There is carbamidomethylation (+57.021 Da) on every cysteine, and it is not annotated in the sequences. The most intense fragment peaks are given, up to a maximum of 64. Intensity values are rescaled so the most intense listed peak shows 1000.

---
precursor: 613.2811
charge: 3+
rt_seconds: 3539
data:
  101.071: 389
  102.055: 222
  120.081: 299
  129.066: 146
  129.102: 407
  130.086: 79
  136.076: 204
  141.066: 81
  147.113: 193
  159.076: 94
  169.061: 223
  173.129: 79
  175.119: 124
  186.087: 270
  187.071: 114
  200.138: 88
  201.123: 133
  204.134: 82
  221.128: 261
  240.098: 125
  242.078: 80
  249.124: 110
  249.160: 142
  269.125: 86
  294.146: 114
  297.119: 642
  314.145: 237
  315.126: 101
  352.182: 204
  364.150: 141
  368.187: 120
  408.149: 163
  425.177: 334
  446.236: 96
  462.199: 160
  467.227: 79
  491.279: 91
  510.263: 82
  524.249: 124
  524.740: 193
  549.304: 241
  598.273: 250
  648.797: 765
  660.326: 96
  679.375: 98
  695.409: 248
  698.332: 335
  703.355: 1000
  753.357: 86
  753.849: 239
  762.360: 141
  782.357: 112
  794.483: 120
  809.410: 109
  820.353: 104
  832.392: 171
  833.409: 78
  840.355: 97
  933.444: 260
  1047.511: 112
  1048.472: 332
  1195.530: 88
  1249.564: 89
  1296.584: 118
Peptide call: EGQQVTFDTEPDRMGK
Confidence: firm, 99%
Other candidates: n/a
Mods: none
Monoisotopic mass: 1836.8312 Da
Precursor mass error: -5.3 ppm
Explained intensity: 73%
Bonds covered: 12 of 15
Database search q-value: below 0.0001
Precursor neutral mass: 1836.821 Da
Stretches of unproven order: E1-G2, P11-D12, R13-M14
Matched peaks: 703.36 y6; 648.80 y11++; 297.12 b3-H2O; 129.10 y1-H2O; 101.07 Imm-Q; 698.33 y12++; 425.18 b4-H2O; 1048.47 y9; 120.08 Imm-F; 186.09 internal-GQ; 221.13 internal-TF-CO; 933.44 y8; 598.27 y10++; 753.85 y13-NH3++; 314.15 internal-GQQ; 169.06 b2-H2O; 102.06 a1; 352.18 y6++; 147.11 y1; 524.74 y9++; 832.39 y7; 364.15 internal-TFD; 762.36 y13++; 201.12 internal-VT; 524.25 b5-H2O; 1296.58 y11; 187.07 b2; 249.12 internal-TF; 315.13 b3; 159.08 a2; 491.28 y4; 1195.53 y10; 753.36 y13-H2O++; 204.13 y2; 173.13 internal-VT-CO; 130.09 y1-NH3; 467.23 y8++

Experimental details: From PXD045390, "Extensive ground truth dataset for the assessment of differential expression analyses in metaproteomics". Enzyme: trypsin. These are HCD spectra acquired on Orbitrap Exploris 480.